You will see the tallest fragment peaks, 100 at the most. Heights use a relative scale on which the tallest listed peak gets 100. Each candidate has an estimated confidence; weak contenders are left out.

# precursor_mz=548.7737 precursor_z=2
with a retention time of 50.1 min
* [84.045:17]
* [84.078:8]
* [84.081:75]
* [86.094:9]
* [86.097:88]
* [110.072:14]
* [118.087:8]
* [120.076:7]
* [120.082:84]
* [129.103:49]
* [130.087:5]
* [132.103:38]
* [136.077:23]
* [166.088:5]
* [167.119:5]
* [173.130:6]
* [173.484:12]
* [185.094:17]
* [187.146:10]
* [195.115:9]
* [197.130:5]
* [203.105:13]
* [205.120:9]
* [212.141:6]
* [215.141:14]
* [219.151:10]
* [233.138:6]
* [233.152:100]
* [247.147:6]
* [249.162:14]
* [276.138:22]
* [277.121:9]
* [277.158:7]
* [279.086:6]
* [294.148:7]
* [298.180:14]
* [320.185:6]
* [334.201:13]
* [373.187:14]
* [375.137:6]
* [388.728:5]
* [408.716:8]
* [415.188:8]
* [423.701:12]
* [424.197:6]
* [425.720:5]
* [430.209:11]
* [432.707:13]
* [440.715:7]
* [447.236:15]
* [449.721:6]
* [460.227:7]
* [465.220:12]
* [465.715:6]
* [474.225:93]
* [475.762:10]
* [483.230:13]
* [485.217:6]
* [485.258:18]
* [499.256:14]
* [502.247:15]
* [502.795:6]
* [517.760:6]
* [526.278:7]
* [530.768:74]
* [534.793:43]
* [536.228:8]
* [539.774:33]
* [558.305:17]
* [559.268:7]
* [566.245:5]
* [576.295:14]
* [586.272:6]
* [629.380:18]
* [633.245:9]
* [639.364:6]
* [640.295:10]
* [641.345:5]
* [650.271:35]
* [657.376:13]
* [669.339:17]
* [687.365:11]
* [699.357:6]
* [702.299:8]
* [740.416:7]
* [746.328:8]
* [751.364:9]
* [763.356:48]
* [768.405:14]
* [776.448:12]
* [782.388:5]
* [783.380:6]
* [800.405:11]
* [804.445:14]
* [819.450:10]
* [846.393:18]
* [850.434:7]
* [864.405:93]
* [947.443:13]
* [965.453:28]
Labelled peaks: 132.103 = y1 +L, 233.152 = y2 +T, 334.201 = y3 +T, 276.138 = b2 +KM[Oxidation], 536.228 = b4 +ME, 650.271 = b5 +N, 763.356 = b6 +L, 864.405 = b7 +T, 432.707 = b7^2+, 965.453 = b8 +T, 483.230 = b8^2+, 215.141 = y2-H2O, 212.141 = b2-CH4SO, 586.272 = b5-CH4SO, 633.245 = b5-NH3, 699.357 = b6-CH4SO, 746.328 = b6-NH3, 800.405 = b7-CH4SO, 846.393 = b7-H2O, 423.701 = b7-H2O^2+, 424.197 = b7-NH3^2+, 947.443 = b8-H2O, 474.225 = b8-H2O^2+, 539.774 = parent-H2O^2+, 185.094 = TT-H2O internal, 203.105 = TT internal, 279.086 = M[Oxidation]M internal, 375.137 = MEN internal, 84.045 = immonium E-H2O, 84.081 = immonium K-NH3, 86.097 = immonium L/I
Likeliest peptide: KM[Oxidation]MENLTTL
Certainty: 0.70
Also possible: KMM[Oxidation]ENLTTL 0.25
Protein: Leucine-rich repeat-containing protein 40 (LRRC40, Q9H9A6) | Protein's organism: Homo sapiens | Precursor neutral mass: 1095.533 Da
Looks chimeric with: RTDGKVFQF, charge 2, m/z 549.29; its peaks: 166.088 = y1, 294.148 = y2, 373.187 = b3, 430.209 = b4, 558.305 = b5, 657.376 = b6, 804.445 = b7

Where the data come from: The material is from Homo sapiens. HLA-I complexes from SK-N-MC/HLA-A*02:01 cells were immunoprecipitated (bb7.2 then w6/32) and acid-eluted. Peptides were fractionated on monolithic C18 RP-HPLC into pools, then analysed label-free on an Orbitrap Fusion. The sample: run type: fraction series; strain: SK-N-MC expressing HLA-A*02:01; material: cells; health: Ewing sarcoma; treatment: interferon gamma; dose: 100 IU/mL; time: 24 h; extract: HLA class I peptides (bb7.2 immunoprecipitation); fraction: 1. The samples were not digested with a protease. Mass spectrometer Orbitrap Fusion, fragmentation HCD.